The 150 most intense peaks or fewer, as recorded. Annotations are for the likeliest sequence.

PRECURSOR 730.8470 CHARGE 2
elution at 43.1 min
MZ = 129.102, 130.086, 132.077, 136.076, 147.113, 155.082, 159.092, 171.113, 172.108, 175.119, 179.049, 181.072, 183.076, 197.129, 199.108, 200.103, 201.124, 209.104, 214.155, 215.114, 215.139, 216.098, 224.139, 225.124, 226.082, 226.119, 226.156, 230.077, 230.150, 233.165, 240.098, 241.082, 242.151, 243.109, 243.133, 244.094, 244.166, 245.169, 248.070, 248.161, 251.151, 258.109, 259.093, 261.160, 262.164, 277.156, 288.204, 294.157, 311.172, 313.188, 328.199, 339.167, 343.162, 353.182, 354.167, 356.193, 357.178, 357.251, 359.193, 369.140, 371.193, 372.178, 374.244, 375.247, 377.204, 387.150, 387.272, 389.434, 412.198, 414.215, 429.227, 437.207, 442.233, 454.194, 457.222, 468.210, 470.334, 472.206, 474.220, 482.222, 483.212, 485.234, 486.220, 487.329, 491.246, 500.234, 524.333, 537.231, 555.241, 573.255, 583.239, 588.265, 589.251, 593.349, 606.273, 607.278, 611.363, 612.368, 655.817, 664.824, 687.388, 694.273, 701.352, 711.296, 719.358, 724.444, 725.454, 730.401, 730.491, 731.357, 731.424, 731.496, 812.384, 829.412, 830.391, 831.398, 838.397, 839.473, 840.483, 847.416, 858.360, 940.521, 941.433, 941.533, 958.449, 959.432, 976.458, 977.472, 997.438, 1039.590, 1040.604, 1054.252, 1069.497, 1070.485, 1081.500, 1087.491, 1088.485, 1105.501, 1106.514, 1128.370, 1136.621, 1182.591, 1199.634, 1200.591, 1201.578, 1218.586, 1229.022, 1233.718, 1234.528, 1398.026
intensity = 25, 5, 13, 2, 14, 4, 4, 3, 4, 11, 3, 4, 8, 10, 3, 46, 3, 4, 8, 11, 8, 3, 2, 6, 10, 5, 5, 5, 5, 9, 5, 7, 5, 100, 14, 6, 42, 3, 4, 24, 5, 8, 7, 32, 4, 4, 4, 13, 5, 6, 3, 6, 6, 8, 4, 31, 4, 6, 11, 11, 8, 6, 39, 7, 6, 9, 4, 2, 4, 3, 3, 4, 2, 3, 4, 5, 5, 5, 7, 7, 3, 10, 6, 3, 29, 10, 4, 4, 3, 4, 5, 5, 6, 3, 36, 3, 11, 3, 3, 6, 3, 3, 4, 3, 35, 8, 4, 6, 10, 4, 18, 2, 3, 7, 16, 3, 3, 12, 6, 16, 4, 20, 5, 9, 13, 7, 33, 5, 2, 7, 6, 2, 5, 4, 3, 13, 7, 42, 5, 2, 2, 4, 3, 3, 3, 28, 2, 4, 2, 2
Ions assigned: 147.113 [y(1)], 248.161 [y(2)], 377.204 [y(3)], 491.246 [y(4)], 606.273 [y(5)], 719.358 [y(6)], 847.416 [y(7)], 976.458 [y(8)], 1105.501 [y(9)], 1218.586 [y(10)], 243.109 [b(2)], 356.193 [b(3)], 485.234 [b(4)], 129.102 [y(1)-H2O], 130.086 [y(1)-NH3], 230.150 [y(2)-H2O], 359.193 [y(3)-H2O], 474.220 [y(4)-NH3], 588.265 [y(5)-H2O], 589.251 [y(5)-NH3], 701.352 [y(6)-H2O], 829.412 [y(7)-H2O], 830.391 [y(7)-NH3], 958.449 [y(8)-H2O], 959.432 [y(8)-NH3], 1087.491 [y(9)-H2O], 664.824 [y(11)-H2O^2], 226.082 [b(2)-NH3], 339.167 [b(3)-NH3], 468.210 [b(4)-NH3], 838.397 [b(7)-NH3], 215.114 [a(2)], 328.199 [a(3)], 214.155 [internal QL-CO], 215.139 [internal LE-CO], 216.098 [internal NE-CO], 225.124 [internal LE-H2O], 230.077 [internal DN], 240.098 [internal EQ-H2O], 241.082 [internal EE-H2O], 242.151 [internal QL], 243.133 [internal LE], 244.094 [internal NE], 258.109 [internal EQ], 259.093 [internal EE], 343.162 [internal LDN], 353.182 [internal QLE-H2O], 354.167 [internal LEE-H2O], 357.178 [internal QLD], 369.140 [internal EEQ-H2O], 371.193 [internal QLE], 372.178 [internal LEE], 387.150 [internal EEQ], 472.206 [internal LDNE], 486.220 [internal EQLD], 500.234 [internal QLEE], 607.278 [y(5)+i], 831.398 [y(7)-NH3+i]
Best candidate: [Carbamyl]-AQLEEQLDNETK (near certain, 99%)
Elemental formula: C59H97N17O26
Monoisotopic mass: 1459.6791 Da
Intensity explained: 55%
From protein: Myosin-9 (MYH9, P35579)
Organism: Homo sapiens
Neutral mass: 1459.679 Da

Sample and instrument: The sample was sourced from Homo sapiens. The sample: clinical group: histologically normal; time: adult; material: monocytes; extract: basic reversed-phase peptide fractionation; method: basic reversed-phase fractionation, LTQ Orbitrap Elite; fraction: 07. MS/MS fragmentation: HCD.